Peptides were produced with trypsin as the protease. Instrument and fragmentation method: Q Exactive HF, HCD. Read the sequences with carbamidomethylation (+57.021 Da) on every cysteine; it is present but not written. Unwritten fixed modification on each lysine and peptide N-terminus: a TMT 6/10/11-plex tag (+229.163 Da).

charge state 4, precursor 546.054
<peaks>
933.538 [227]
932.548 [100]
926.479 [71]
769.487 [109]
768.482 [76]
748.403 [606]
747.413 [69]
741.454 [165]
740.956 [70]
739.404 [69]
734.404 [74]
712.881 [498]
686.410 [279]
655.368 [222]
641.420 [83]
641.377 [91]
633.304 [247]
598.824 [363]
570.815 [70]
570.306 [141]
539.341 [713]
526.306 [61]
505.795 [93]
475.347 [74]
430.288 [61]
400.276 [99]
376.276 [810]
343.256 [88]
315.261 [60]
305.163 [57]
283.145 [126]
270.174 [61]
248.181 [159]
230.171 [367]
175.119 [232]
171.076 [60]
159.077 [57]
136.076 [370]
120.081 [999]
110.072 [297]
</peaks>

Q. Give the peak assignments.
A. y1 +K (376.276); y2 +Y (539.341); y2^2 (270.174); y3 +F (686.410); b4^2 (505.795); b6^2 +EG (598.824); b7^2 +L (655.368); b8^2 +N[Deamidated] (712.881); b9^2 +A (748.403); imm F (120.081); imm Y (136.076); whole tag (230.171)

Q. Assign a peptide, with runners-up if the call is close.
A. MYKEEGLN[Deamidated]AFYK
Assignment confidence: confident

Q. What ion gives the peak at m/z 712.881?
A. What appears at m/z 712.881 is b8^2, namely the first 8 residues (MYKEEGLN), charge 2+.